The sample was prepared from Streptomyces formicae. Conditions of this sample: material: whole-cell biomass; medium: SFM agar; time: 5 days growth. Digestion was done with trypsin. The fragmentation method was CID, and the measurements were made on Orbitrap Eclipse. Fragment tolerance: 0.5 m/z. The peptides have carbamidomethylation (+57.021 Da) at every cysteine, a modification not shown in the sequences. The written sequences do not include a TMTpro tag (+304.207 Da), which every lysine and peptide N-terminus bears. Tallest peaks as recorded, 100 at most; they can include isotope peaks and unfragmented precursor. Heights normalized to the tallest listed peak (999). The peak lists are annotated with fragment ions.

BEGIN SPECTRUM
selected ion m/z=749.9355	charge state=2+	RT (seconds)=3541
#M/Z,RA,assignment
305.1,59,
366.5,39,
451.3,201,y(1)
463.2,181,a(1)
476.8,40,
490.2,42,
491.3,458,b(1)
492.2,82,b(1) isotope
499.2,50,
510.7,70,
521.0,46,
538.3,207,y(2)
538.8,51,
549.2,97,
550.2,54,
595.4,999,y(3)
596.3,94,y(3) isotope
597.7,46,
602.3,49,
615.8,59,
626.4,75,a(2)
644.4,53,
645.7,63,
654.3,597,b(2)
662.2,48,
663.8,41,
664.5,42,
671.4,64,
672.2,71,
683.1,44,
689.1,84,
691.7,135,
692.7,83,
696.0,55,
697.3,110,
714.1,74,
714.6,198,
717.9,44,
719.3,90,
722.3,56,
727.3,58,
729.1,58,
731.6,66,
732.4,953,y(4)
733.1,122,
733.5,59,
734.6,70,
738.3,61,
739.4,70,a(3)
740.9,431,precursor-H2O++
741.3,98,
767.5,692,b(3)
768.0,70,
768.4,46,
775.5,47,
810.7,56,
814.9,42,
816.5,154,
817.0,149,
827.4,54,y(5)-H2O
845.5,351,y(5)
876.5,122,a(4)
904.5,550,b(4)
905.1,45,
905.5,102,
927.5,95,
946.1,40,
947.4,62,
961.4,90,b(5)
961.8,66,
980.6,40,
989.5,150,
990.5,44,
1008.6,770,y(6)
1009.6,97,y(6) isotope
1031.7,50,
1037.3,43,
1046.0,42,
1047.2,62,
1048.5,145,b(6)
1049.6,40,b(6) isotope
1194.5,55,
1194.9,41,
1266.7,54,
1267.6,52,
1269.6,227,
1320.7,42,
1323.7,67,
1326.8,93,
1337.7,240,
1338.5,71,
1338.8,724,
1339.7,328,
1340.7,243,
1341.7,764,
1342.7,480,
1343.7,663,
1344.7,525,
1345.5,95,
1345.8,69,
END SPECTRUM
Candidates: {"WYLHGSK": 0.99}
Calculated monoisotopic mass: 1497.8589 Da | Precursor mass error: -1.7 ppm | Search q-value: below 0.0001 | Precursor neutral mass: 1497.856 Da | Order not shown by the fragments: none